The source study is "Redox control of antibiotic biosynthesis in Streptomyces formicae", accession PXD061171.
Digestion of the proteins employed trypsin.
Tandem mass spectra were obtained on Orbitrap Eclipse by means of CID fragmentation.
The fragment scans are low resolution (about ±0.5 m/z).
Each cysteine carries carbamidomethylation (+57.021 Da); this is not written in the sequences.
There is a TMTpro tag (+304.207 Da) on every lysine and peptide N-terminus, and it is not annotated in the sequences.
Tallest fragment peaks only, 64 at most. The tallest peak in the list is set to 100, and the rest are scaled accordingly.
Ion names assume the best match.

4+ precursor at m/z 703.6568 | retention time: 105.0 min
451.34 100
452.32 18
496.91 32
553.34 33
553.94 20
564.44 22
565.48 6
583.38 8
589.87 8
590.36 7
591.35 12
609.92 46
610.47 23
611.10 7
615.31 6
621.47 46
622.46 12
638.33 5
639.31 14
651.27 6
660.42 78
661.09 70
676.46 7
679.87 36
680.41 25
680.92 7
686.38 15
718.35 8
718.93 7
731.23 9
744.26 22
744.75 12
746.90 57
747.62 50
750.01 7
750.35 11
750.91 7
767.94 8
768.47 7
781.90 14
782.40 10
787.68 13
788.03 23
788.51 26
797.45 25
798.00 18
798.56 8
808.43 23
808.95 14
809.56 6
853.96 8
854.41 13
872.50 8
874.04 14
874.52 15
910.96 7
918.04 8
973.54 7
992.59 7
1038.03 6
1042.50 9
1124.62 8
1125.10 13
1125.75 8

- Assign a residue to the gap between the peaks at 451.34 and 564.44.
  The spacing comes out at 113.10. That corresponds to leucine or isoleucine (L/I), residue mass 113.08.

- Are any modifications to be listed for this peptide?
  Yes. Present: oxidation on M2.

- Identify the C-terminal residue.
  Lysine [K].

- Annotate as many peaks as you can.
    451.34 y1 +K
  564.44 y2 +L
  621.47 y3 +G
  589.87 y8^2
  718.35 y11^2 +GTV
  746.90 y12^2 +G
  797.45 y13^2 +T
  854.41 y14^2 +L
  808.43 b5
  992.59 b7 +IA
  496.91 b7^2
  767.94 b13^2
  874.04 b15^2 +VI
  1125.10 b20^2
  679.87 b11-H2O^2
  452.32 y1 iso1
  565.48 y2 iso1
  622.46 y3 iso1

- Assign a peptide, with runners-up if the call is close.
  AM[Oxidation]LGDIAILTGGTVISEEVGLK 99%

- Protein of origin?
  Chaperonin GroEL (groL, A0ABY3WTB7), residues 285 to 306; number of other genes with the same peptide: 1.

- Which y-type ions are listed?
  y1, y2, y3, y8, y11, y12, y13 and y14.

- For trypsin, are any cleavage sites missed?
  No.